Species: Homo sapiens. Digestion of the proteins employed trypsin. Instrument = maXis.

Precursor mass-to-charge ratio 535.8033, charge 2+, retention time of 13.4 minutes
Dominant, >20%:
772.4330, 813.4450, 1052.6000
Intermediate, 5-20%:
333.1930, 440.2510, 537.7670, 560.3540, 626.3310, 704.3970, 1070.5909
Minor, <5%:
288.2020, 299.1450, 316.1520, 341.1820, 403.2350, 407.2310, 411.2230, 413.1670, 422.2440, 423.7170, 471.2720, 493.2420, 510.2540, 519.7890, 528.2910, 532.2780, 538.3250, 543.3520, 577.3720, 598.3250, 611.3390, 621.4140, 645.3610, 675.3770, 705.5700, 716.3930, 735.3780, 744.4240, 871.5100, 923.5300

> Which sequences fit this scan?
QAVPDKVWK
Confidence: 99%
Other candidates: n/a

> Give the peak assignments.
333.1930 is y2+, 341.1820 is internal-PDK, 440.2510 is internal-VPDK, 493.2420 is b5-H2O+, 560.3540 is y4+, 626.3310 is internal-PDKVW, 675.3770 is y5+, 772.4330 is y6+, 871.5100 is y7+, 1070.5909 is precursor+